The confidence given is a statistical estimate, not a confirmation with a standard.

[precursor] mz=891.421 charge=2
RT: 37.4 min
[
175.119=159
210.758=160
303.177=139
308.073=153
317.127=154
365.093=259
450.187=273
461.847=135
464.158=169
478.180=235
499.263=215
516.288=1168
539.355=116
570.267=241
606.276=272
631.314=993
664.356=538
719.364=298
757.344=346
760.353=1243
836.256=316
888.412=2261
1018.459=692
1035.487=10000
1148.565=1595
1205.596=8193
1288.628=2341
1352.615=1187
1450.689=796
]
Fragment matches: 175.12 [y1 +R], 303.18 [y2 +Q], 516.29 [y4 +NV], 631.31 [y5 +D], 760.35 [y6 +E], 888.41 [y7 +Q], 1035.49 [y8 +F], 1148.57 [y9 +I], 1205.60 [y10 +G], 1352.62 [y11 +M(+15.99)], 499.26 [y4-NH3], 1018.46 [y8-NH3], 1288.63 [y11-CH4SO], 570.27 [b6-CH4SO], 308.07 [C(+57.02)M(+15.99) internal], 317.13 [GVC(+57.02) internal], 365.09 [C(+57.02)M(+15.99)G internal], 464.16 [GVC(+57.02)M(+15.99) internal], 478.18 [C(+57.02)M(+15.99)GI internal]
Interpretation: IGVC(+57.02)M(+15.99)GIFQEDNVQR [0.99]
Molecular formula: C74H120N22O25S2; Monoisotopic mass: 1780.8236 Da; Explained intensity: 91%; Cleavages seen: 10 of 14; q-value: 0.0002

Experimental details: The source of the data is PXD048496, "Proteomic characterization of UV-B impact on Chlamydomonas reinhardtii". The sample comes from Chlamydomonas reinhardtii. The study examines how UV-B exposure changes the proteome of the green alga Chlamydomonas reinhardtii, with attention to photoprotection and light-harvesting complex proteins. Cells were exposed to UV-B or kept under a UV-B-blocking filter, both under dim white light, for 16 h, in three biological replicates each. Recorded for this sample: material: cells, membrane-enriched pellet; treatment: UV-B; time: 16 h; medium: High Salt Medium. Enzyme used for proteolysis: trypsin. The experiment used Q Exactive HF as its mass spectrometer.